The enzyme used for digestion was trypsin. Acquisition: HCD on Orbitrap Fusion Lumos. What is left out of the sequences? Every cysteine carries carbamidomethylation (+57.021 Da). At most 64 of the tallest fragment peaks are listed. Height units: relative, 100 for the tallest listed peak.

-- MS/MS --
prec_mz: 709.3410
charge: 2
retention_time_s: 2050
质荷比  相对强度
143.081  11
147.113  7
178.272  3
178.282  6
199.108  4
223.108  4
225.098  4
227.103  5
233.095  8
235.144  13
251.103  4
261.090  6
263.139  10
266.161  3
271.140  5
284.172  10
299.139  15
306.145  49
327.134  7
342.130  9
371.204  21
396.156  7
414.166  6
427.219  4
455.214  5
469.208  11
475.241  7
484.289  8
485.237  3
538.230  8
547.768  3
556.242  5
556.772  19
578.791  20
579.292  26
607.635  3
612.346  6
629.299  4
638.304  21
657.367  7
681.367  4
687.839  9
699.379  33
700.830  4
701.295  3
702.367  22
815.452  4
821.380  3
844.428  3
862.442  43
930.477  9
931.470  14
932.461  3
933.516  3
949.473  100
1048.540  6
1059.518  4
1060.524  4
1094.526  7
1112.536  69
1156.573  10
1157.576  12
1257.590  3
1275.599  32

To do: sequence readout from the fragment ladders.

A precursor at m/z 709.3410 with charge 2+ means a neutral mass of 1416.667 Da.

We read the y series from the C-terminus, starting from water plus a proton (19.018):
y1 147.113: +128.095 = K
y2 284.172: +137.059 = H
y3 371.204: +87.032 = S
y4 484.289: +113.085 = L/I
y5 612.346: +128.057 = Q
y6 699.379: +87.033 = S
y7 862.442: +163.063 = Y
y8 949.473: +87.031 = S
y9 1112.536: +163.063 = Y
y10 1275.599: +163.063 = Y
From: last y ion; to: whole peptide (MH+); difference: 142.08 = tentatively A + A

b ions in order from the N-terminus, measured from a proton (1.007):
b ion 143.081: +142.074 = tentatively A + A
b ion 306.145: +163.064 = Y
b ion 469.208: +163.063 = Y
b ion 556.242: +87.034 = S

Partial sequence: <gap 142.074>YYSYSQLSHK. Each L may be isoleucine.

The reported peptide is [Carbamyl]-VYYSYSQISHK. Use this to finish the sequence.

[Carbamyl]-V weighs 142.074, for the gap of 142.074.
The whole peptide comes to 1416.667 Da, against 1416.667 measured.

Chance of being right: 85%
Annotation: 143.08 (b1+) | 147.11 (y1+) | 223.11 (YS-CO internal) | 225.10 (SH internal) | 251.10 (YS internal) | 266.16 (y2-H2O+) | 284.17 (y2+) | 299.14 (YY-CO internal) | 306.15 (b2+) | 327.13 (YY internal) | 371.20 (y3+) | 396.16 (YYS-H2O internal) | 414.17 (YYS internal) | 469.21 (b3+) | 475.24 (y8++) | 484.29 (y4+) | 538.23 (b4-H2O+) | 547.77 (y9-H2O++) | 556.24 (b4+) | 556.77 (y9++) | 612.35 (y5+) | 629.30 (y10-H2O++) | 638.30 (y10++) | 681.37 (y6-H2O+) | 699.38 (y6+) | 700.83 (prec-NH3++) | 701.30 (b5-H2O+) | 844.43 (y7-H2O+) | 862.44 (y7+) | 931.47 (y8-H2O+) | 949.47 (y8+) | 1094.53 (y9-H2O+) | 1112.54 (y9+) | 1257.59 (y10-H2O+) | 1275.60 (y10+)